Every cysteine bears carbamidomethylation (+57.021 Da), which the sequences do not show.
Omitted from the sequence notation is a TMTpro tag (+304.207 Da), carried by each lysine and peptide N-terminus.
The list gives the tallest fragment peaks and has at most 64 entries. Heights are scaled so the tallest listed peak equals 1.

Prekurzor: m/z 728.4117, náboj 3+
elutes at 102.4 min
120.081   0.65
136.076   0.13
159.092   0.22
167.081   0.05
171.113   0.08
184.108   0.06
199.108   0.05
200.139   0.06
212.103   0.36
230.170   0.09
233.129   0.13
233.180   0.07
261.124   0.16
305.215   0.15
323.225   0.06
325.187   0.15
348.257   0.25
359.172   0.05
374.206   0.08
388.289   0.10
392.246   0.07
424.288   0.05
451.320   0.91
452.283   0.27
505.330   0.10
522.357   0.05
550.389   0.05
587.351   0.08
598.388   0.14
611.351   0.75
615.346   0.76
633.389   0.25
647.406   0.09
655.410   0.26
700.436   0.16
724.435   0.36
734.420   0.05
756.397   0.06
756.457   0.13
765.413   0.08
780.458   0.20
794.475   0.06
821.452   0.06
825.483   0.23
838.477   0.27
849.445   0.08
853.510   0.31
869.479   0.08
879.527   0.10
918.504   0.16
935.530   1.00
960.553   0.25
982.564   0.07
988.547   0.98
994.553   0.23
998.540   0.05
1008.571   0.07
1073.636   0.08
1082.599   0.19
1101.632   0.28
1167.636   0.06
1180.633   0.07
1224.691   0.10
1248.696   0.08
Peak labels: 935.530 y5; 988.547 b5; 451.320 y1; 615.346 b2; 611.351 y2; 120.081 Imm-F; 724.435 y3; 212.103 int(PN); 1101.632 b6; 838.477 y4; 452.283 b1; 960.553 a5; 825.483 b4; 1082.599 y6; 261.124 int(PY); 918.504 y5-NH3; 700.436 a3; 305.215 intact tag; 325.187 int(PNL); 136.076 Imm-Y; 233.129 int(PY-CO); 1248.696 b7; 374.206 int(YLP); 1073.636 a6; 587.351 a2; 821.452 y4-NH3; 184.108 int(PN-CO); 424.288 a1; 359.172 int(FPN)
Possible identities: {"FYLPYIFPNLCK": "very high"}
Modified residues: only the fixed ones | Calculated monoisotopic mass: 2182.2146 Da | Mass error: -0.6 ppm | Matched intensity: 70% | Bonds covered: 10 of 11 | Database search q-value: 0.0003 | Order not shown by the fragments: L3-P4

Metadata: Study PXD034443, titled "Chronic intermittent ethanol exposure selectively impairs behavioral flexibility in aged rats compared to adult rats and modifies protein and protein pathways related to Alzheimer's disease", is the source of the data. Species sampled: Rattus norvegicus. Experimental condition: material: hippocampus; time: aged (70 weeks old at start); tmt mix: ethanol gavage and water gavage rats; fraction: 10. Enzyme used for proteolysis: trypsin. The peptides were measured on Q Exactive HF.